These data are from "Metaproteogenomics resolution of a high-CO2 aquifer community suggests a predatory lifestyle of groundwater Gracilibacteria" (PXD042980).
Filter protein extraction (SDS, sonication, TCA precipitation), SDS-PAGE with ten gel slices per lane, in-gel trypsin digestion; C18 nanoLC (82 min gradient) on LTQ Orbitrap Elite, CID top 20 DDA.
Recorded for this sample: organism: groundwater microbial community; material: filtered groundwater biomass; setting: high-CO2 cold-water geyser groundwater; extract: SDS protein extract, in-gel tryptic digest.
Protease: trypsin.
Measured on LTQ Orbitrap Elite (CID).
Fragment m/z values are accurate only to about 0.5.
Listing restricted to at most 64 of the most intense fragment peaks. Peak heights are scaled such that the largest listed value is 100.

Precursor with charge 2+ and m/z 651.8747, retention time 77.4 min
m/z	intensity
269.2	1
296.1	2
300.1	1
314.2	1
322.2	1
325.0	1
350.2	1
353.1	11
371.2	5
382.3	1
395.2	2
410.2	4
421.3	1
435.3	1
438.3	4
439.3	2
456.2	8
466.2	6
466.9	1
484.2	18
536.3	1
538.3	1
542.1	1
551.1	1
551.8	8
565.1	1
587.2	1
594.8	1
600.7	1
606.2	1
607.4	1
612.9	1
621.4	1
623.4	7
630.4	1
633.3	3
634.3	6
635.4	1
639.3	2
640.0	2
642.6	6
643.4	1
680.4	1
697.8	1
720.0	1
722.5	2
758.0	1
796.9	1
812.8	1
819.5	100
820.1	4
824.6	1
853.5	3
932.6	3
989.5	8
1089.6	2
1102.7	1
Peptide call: EALGLPVSTLFR
Certainty: 0.99
Mods: none
Elemental formula: C60H99N15O17
Calculated mass: 1301.7343 Da
Mass error: +0.4 ppm
Intensity explained: 71%
Measured neutral mass: 1301.735 Da
Residues the ladder does not order: E1-A2, S8-R12
Annotation: 623.4 y5, 722.5 y6, 819.5 y7, 410.2 y7²⁺, 932.6 y8, 989.5 y9, 551.8 y10²⁺, 371.2 b4, 484.2 b5, 296.1 b3-H2O, 466.2 b5-H2O, 456.2 a5, 353.1 b4-H2O or y6-H2O²⁺